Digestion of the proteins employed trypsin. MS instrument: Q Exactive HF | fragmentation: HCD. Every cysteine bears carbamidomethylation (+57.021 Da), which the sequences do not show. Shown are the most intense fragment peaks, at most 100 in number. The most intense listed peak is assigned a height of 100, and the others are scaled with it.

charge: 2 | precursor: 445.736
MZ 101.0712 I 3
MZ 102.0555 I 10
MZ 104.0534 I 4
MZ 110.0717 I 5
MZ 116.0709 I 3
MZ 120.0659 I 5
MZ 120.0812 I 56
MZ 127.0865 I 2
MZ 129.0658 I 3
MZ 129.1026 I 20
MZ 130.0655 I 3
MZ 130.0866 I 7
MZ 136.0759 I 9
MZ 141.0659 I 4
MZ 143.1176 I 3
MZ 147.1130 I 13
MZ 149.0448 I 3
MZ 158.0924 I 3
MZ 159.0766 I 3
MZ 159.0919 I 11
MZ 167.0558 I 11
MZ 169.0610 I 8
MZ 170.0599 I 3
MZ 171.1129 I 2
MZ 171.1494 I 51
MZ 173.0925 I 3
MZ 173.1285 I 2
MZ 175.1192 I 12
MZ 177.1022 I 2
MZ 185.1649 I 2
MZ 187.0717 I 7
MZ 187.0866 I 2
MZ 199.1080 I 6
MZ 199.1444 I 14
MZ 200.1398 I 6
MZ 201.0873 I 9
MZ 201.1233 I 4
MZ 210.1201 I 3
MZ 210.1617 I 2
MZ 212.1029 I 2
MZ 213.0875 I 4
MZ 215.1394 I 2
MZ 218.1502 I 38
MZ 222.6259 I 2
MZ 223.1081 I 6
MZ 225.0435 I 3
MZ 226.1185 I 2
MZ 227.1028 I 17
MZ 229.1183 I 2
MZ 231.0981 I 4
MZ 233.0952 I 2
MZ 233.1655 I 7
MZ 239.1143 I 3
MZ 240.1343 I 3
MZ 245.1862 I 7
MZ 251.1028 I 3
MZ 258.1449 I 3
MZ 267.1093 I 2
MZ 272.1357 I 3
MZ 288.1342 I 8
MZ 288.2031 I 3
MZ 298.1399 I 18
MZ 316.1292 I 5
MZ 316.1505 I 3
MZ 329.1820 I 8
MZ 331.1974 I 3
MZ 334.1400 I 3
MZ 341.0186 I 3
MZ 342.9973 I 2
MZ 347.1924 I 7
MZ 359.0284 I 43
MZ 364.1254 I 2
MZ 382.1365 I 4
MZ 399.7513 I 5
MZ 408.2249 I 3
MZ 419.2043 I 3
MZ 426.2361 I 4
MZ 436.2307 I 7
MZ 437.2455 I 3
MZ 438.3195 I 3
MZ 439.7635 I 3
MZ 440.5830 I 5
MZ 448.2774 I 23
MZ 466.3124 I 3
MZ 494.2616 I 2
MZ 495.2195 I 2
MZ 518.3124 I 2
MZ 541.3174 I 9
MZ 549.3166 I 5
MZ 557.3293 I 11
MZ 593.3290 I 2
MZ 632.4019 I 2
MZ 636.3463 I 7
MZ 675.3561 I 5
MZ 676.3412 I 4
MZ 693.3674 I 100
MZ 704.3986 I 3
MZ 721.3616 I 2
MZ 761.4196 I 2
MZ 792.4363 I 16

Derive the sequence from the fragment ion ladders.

The precursor sits at m/z 445.736 with charge 2+, so the neutral mass is 889.457 Da.

y ions: C-terminus first, starting mass water plus a proton (19.018):
y1 147.1130: +128.0952 = K
y2 218.1502: +71.0372 = A
y3 347.1924: +129.0422 = E
y5 557.3293: +210.1369 = possibly L/I + P
y6 704.3986: +147.0693 = F
y7 761.4196: +57.0210 = G
Interval from the last y ion to the full peptide (MH+): 129.05 = E

For the b series, read from the N-terminus and start from a proton (1.007):
b 187.0717: +186.0644 = possibly W, or A + D, or E + G
b 334.1400: +147.0683 = F

Reading, N- to C-terminus: EGF(210.1369 Da)EAK (unresolved stretches are given as masses).

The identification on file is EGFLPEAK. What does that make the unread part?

210.1369 = LP (calculated 210.137)
The whole peptide comes to 889.455 Da, against 889.457 measured.

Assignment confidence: 0.99
Peak annotations: y(1) 147.11 | y(2) 218.15 | y(3) 347.19 | y(4)^2+ 222.63 | y(5) 557.33 | y(6) 704.40 | y(7) 761.42 | b(2) 187.07 | b(3) 334.14 | y(1)-H2O 129.10 | y(1)-NH3 130.09 | y(2)-H2O 200.14 | y(2)-NH3 201.12 | y(3)-H2O 329.18 | y(4)-H2O 426.24 | b(2)-H2O 169.06 | b(3)-H2O 316.13 | a(1) 102.06 | a(2) 159.08 | int PEA 298.14 | imm(F) 120.08